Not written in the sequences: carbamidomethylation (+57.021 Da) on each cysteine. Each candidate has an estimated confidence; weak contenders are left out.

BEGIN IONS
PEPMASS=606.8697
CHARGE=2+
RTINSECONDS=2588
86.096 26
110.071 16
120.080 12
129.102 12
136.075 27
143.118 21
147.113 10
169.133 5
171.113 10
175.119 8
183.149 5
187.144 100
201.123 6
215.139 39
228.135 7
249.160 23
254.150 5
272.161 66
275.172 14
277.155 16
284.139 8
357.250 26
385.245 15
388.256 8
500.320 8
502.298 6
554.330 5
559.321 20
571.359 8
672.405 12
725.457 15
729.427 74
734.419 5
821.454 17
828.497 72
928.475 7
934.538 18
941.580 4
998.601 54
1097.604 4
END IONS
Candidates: {"TLGIVGLGNIGAK": "99%"}
Mods: none; Formula: C54H97N15O16; Calculated monoisotopic mass: 1211.7238 Da; Mass error: +0.9 ppm; Share of listed intensity explained: 74%; Bond coverage: 10 of 12; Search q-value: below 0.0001; Neutral mass: 1211.725 Da
Ion assignments: 86.10 -> Imm-L/I | 129.10 -> y1-H2O | 143.12 -> internal-LG-CO | 147.11 -> y1 | 171.11 -> internal-LG | 187.14 -> a2 | 201.12 -> y2-NH3 | 215.14 -> b2 | 228.14 -> internal-NI | 254.15 -> b3-H2O | 272.16 -> b3 | 275.17 -> y3 | 357.25 -> a4 | 385.25 -> b4 | 388.26 -> y4 | 502.30 -> y5 | 559.32 -> y6 | 672.41 -> y7 | 729.43 -> y8 | 828.50 -> y9 | 941.58 -> y10 | 998.60 -> y11

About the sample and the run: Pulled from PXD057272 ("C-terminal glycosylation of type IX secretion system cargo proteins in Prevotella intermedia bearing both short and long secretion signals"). The biological material was derived from Prevotella intermedia ATCC 25611 = DSM 20706. Digestion enzyme: trypsin. Spectrometer: Orbitrap Fusion Lumos.